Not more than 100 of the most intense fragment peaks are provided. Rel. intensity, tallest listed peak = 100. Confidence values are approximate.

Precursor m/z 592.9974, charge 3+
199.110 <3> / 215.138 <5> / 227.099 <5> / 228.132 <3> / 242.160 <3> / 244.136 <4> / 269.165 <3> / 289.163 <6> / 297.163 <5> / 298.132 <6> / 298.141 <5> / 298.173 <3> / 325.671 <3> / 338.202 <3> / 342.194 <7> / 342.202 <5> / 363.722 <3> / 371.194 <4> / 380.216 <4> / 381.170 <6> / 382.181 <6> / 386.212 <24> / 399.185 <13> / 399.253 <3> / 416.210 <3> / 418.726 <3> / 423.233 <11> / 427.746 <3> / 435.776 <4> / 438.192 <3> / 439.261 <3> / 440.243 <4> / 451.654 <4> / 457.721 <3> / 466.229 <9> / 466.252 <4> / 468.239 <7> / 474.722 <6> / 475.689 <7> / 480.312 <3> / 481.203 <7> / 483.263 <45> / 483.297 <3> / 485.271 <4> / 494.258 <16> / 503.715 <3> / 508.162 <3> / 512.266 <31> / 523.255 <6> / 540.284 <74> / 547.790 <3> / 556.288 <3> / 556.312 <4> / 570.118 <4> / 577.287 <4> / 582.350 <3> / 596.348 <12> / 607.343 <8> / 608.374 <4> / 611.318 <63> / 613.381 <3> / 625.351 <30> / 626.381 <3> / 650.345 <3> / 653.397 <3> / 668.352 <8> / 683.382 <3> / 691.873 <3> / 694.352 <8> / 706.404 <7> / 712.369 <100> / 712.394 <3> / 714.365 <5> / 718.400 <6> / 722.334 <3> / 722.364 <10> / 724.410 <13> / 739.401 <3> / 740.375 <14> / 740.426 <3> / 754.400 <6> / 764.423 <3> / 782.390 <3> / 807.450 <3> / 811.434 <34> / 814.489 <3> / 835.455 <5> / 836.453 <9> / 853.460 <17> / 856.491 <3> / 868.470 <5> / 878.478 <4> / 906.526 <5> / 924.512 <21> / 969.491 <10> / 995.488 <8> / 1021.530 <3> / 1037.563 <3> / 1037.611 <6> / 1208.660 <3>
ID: ELVPEATLLVTAGPPGGR
Probability correct: 0.99
Molecular formula: C79H133N21O25
Precursor mass error: -4.4 ppm
Source protein: NLR family pyrin domain containing 13 (NLRP13, G3MYV6)
Protein positions: 296-313
Taxon: Bos taurus
Observed mass: 1775.970 Da
Order not fixed by the main ion series: E1-V3, E5-T7, G16-R18
Peak labels: 215.138 = a2; 227.099 = internal-PE; 289.163 = y3; 342.202 = b3; 386.212 = y4; 399.185 = internal-PEAT; 439.261 = b4; 466.229 = y5-NH3; 483.263 = y5; 512.266 = internal-PEATL; 523.255 = y6-NH3; 540.284 = y6; 596.348 = y13-H2O^2; 611.318 = y7; 625.351 = internal-PEATLL; 694.352 = y8-H2O; 712.369 = y8; 718.400 = y15^2; 722.364 = b7-H2O; 740.375 = b7; 811.434 = y9; 835.455 = b8-H2O; 853.460 = b8; 906.526 = y10-H2O; 924.512 = y10; 1037.611 = y11

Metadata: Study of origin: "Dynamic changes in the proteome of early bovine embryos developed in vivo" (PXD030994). The material is from Bos taurus. Experimental condition: strain: Holstein (donor dams); material: pooled embryos; setting: developed in vivo; time: 8-12 cell stage. Digestion was done with trypsin. Instrument of acquisition: timsTOF Pro.